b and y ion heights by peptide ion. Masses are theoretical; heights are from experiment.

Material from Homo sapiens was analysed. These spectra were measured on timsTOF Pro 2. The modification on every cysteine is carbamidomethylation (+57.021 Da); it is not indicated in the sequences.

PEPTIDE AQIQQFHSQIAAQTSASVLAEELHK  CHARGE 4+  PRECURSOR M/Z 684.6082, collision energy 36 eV
1. 200.103  0.47 b2
2. 470.735  0.53 b8^2
3. 513.285  0.51 y9^2
4. 526.298  0.55 y4
5. 534.765  0.67 b9^2
6. 591.307  0.32 b10^2
7. 655.341  0.93 y5
8. 662.344  0.60 b12^2
9. 726.373  0.71 b13^2
10. 726.378  0.54 y6
11. 839.462  1.00 y7
12. 853.432  0.11 b7
13. 899.448  0.24 b17^2
14. 940.464  0.11 b8
15. 1005.524  0.11 b19^2
16. 1025.563  0.14 y9
17. 1183.632  0.11 y11
18. 1252.643  0.52 b11
19. 1284.679  0.54 y12
20. 1412.738  0.13 y13
21. 1483.775  0.48 y14

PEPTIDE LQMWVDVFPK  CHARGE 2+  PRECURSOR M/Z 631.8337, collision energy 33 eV
1. 242.150  0.69 b2
2. 373.190  0.54 b3
3. 391.234  0.73 y3
4. 490.302  0.65 y4
5. 605.329  0.31 y5
6. 704.398  0.74 y6
7. 773.365  0.77 b6
8. 890.477  0.81 y7
9. 1021.518  1.00 y8

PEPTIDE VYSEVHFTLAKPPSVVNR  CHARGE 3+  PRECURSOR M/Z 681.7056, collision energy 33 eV
1. 336.195  0.85 y6^2
2. 384.722  0.69 y7^2
3. 388.230  1.00 y3
4. 448.769  0.76 y8^2
5. 591.354  0.43 y11^2
6. 671.383  1.00 y6
7. 715.341  0.74 b6
8. 733.417  0.56 y13^2
9. 768.436  0.80 y7
10. 782.952  0.67 y14^2
11. 862.409  0.63 b7
12. 890.989  0.24 y16^2
13. 896.531  0.63 y8
14. 963.457  0.24 b8
15. 972.521  1.00 y17^2
16. 1080.652  0.20 y10
17. 1147.578  0.43 b10
18. 1181.700  0.43 y11
19. 1275.673  0.48 b11